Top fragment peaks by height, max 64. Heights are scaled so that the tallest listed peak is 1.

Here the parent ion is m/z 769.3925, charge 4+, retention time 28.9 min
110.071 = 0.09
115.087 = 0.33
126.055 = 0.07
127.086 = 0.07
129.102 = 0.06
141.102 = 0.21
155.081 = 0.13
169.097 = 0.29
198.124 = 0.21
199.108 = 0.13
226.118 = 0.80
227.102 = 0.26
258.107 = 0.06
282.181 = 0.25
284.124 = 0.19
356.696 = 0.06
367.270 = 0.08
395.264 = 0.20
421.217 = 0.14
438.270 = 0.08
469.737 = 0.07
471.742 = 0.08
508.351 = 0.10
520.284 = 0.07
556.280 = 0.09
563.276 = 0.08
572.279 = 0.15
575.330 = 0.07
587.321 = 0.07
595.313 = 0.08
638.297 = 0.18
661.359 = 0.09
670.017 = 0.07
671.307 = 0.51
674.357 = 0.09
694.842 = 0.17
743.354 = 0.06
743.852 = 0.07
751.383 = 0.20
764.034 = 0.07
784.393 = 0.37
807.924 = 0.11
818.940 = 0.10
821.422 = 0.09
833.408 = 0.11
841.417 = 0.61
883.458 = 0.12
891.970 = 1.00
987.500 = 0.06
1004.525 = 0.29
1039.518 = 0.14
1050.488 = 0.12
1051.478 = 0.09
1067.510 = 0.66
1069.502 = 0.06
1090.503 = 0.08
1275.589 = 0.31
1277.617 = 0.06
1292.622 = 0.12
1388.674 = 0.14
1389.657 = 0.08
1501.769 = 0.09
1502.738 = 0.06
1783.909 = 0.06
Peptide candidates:
1. AREAQDLGPEPQPALLLGQQEGDRTKEQ, 0.99
Molecular formula: C129H212N40O47; Error: -0.6 ppm; Cleavages seen: 15 of 27; Precursor neutral mass: 3073.541 Da; Order not fixed by the main ion series: A1-Q5, P11-Q12, G18-Q19, Q20-E21, G22-D23, R24-Q28
Peak annotations: internal GP-CO 127.086, internal PA-CO 141.102, internal GP 155.081, internal PA 169.097, internal PQ-CO 198.124, internal PE-CO 199.108, internal PQ 226.118, internal PE 227.102, y2-H2O 258.107, internal PAL 282.181, internal GPE 284.124, internal PALL 395.264, b8 2+ 421.217, b9 2+ 469.737, internal PALLL 508.351, b5 556.280, y11 2+ 638.297, y5 661.359, y18 3+ 670.017, b6 671.307, y12 2+ 694.842, y13 2+ 751.383, b7 784.393, y14 2+ 807.924, y7 833.408, b8 841.417, y16-NH3 2+ 883.458, y16 2+ 891.970, y18 2+ 1004.525, a10 1039.518, b10-NH3 1050.488, b10 1067.510, y9 1090.503, y11 1275.589, b12 1292.622, y12 1388.674, b13 1389.657, y13 1501.769

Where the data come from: Taxonomy: Homo sapiens. Sample conditions: material: ejaculated spermatozoa. MS/MS fragmentation: HCD.